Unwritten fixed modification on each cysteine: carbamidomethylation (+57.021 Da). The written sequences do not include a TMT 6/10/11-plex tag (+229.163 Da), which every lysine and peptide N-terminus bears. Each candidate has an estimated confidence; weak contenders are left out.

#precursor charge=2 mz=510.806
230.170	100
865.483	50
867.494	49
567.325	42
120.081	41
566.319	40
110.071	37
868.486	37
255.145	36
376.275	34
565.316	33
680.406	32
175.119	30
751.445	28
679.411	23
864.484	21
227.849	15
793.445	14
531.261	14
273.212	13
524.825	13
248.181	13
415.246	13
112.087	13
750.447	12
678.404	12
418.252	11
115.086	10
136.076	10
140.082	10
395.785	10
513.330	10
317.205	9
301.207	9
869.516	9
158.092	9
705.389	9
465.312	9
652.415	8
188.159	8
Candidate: STFIAPR [high]
Mods: only the fixed ones
Molecular formula: C44[13C]4H78N11[15N]O12
Matched intensity: 33%
Bonds covered: 5 of 6
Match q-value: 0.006
Precursor neutral mass: 1019.597 Da
Fragment ions:
230.170	100 "tag ion"
865.483	50 "n/a"
867.494	49 "n/a"
567.325	42 "n/a"
120.081	41 "imm(F)"
566.319	40 "n/a"
110.071	37 "n/a"
868.486	37 "n/a"
255.145	36 "y2-NH3"
376.275	34 "n/a"
565.316	33 "b3"
680.406	32 "n/a"
175.119	30 "y1"
751.445	28 "n/a"
679.411	23 "n/a"
864.484	21 "n/a"
227.849	15 "n/a"
793.445	14 "n/a"
531.261	14 "n/a"
273.212	13 "n/a"
524.825	13 "n/a"
248.181	13 "n/a"
415.246	13 "n/a"
112.087	13 "imm(R-NH3)"
750.447	12 "n/a"
678.404	12 "b4"
418.252	11 "b2"
115.086	10 "n/a"
136.076	10 "n/a"
140.082	10 "n/a"
395.785	10 "n/a"
513.330	10 "n/a"
317.205	9 "b1"
301.207	9 "n/a"
869.516	9 "n/a"
158.092	9 "y1-NH3"
705.389	9 "n/a"
465.312	9 "n/a"
652.415	8 "n/a"
188.159	8 "n/a"

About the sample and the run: Taxon: Homo sapiens. Vitreous lysed with protease and phosphatase inhibitors, acetone-precipitated, trypsin-digested, TMT-labelled, high-pH RP fractionated into 9 fractions, IMAC phosphopeptide enrichment; nanoLC-MS/MS on Orbitrap Exploris 480 with FAIMS, DDA HCD. The sample: material: vitreous humor. The digest was prepared with trypsin. These are HCD spectra acquired on Orbitrap Exploris 480.